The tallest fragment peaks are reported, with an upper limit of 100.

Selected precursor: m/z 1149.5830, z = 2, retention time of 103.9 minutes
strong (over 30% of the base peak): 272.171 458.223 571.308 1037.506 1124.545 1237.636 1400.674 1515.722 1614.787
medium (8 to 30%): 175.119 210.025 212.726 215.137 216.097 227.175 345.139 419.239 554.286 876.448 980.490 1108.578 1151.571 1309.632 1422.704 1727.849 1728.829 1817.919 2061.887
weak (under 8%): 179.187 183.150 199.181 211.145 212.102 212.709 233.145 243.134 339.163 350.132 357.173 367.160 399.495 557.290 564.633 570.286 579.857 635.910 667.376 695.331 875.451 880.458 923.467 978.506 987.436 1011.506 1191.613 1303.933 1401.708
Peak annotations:
- 175.119: y_1+
- 199.181: a_2+
- 215.137: internal-IT
- 216.097: internal-TN
- 227.175: b_2+
- 243.134: internal-EI
- 272.171: y_2+
- 339.163: internal-NEI-H2O
- 345.139: internal-TNE
- 357.173: internal-NEI
- 419.239: y_3+
- 458.223: internal-ITNE
- 554.286: b_5-NH3+
- 571.308: b_5+
- 923.467: y_8+
- 980.490: y_9+
- 1037.506: y_10+
- 1124.545: y_11+
- 1237.636: y_12+
- 1400.674: y_13+
- 1515.722: y_14+
- 1614.787: y_15+
- 1727.849: y_16+
Peptide: LITNEIVDYISGGGFSNVFPR
Probability: 90%
Share of listed intensity explained: 72%; Species: Homo sapiens; Measured neutral mass: 2297.151 Da

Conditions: The sample under study is from Homo sapiens. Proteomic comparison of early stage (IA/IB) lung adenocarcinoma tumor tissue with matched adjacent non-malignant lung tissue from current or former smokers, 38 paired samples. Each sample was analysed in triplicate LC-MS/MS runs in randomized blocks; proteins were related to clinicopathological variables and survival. Conditions of this sample: material: lung tissue; clinical group: lung adenocarcinoma tumor; method: nanoLC-MS/MS, Q Exactive Plus, data-dependent, label-free. The experiment used HCD for fragmentation.